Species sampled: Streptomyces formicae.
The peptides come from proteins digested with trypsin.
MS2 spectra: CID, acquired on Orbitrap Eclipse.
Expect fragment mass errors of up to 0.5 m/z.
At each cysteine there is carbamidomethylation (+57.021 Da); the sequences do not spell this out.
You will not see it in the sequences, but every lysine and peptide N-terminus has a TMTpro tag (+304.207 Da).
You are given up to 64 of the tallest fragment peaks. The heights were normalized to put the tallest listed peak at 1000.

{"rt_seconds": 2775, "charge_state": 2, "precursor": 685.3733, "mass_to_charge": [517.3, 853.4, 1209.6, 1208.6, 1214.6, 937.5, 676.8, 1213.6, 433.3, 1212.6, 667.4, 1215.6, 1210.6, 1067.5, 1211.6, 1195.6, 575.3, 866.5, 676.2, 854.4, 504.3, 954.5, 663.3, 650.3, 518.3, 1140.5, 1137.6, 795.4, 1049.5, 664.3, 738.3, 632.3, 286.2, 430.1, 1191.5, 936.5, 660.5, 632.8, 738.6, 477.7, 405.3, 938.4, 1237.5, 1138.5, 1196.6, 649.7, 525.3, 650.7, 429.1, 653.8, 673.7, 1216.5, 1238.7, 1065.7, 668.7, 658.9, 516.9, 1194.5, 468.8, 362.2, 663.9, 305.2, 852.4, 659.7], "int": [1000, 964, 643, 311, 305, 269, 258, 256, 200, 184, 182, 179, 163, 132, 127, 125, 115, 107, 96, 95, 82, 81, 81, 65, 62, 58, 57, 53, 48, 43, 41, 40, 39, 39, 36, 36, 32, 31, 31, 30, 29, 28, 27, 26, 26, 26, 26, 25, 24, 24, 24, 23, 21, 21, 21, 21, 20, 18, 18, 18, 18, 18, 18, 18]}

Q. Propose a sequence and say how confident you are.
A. QAAYDTIQR 0.99

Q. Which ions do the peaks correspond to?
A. 517.3 is y4, 632.3 is y5, 795.4 is y6, 866.5 is y7, 937.5 is y8, 433.3 is b1, 504.3 is b2, 575.3 is b3, 738.3 is b4, 853.4 is b5, 954.5 is b6, 1067.5 is b7, 1195.6 is b8, 286.2 is y2-NH3, 936.5 is b6-H2O, 1049.5 is b7-H2O, 405.3 is a1, 676.2 is precursor-H2O^2+, 518.3 is y4 isotope, 854.4 is b5 isotope, 938.4 is y8 isotope, 1196.6 is b8 isotope

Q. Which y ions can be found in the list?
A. y4, y5, y6, y7 and y8.

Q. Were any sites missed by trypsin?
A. None were missed.

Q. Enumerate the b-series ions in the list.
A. b1, b2, b3, b4, b5, b6, b7 and b8.

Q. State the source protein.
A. Nickel ABC transporter, periplasmic nickel-binding protein nikA2 (KY5_0784c, A0A291Q2H3), residues 470 to 478.